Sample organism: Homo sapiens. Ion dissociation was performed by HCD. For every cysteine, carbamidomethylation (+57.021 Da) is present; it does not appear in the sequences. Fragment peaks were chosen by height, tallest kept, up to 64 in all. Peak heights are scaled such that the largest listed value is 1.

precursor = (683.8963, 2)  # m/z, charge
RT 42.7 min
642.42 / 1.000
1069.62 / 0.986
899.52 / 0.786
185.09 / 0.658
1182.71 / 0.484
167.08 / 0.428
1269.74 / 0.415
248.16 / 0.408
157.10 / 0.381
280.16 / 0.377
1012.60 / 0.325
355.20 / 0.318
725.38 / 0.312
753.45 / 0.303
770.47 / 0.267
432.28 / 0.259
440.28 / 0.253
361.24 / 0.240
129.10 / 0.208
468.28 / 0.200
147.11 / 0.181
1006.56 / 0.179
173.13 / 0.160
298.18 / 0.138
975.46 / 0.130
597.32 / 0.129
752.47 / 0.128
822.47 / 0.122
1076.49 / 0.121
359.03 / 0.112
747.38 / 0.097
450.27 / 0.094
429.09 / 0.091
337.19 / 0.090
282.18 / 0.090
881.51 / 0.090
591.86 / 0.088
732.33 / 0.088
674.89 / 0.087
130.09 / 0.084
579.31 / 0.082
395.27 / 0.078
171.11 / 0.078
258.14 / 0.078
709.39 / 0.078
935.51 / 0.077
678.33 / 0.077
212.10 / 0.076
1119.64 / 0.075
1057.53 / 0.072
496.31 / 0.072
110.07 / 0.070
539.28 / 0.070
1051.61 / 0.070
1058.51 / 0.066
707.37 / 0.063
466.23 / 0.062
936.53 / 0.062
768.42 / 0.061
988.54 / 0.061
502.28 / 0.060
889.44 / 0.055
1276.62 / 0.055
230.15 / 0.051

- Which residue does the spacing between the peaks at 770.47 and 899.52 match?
  The spacing comes out at 129.05. That corresponds to glutamate (E), residue mass 129.04.

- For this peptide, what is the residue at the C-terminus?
  Lysine, K.

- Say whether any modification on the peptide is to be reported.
  No.

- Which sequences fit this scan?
  PSLGLEQPLALTK, confident

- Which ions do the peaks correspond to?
  147.11  y1
248.16  y2
361.24  y3
432.28  y4
642.42  y6
770.47  y7
899.52  y8
1012.60  y9
1069.62  y10
1182.71  y11
591.86  y11 2+
1269.74  y12
185.09  b2
298.18  b3
355.20  b4
468.28  b5
597.32  b6
725.38  b7
935.51  b9
1006.56  b10
1119.64  b11
129.10  y1-H2O
130.09  y1-NH3
230.15  y2-H2O
752.47  y7-H2O
753.45  y7-NH3
881.51  y8-H2O
1051.61  y10-H2O
167.08  b2-H2O
280.16  b3-H2O
337.19  b4-H2O
579.31  b6-H2O
707.37  b7-H2O
988.54  b10-H2O
157.10  a2
440.28  a5
674.89  parent-H2O 2+
171.11  internal LG
258.14  internal SLG
282.18  internal PLA
395.27  internal PLAL
496.31  internal PLALT

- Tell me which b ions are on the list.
  b2, b3, b4, b5, b6, b7, b9, b10 and b11.

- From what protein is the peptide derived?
  Transcription cofactor vestigial-like protein 4 (VGLL4, Q14135), residues 125 to 137.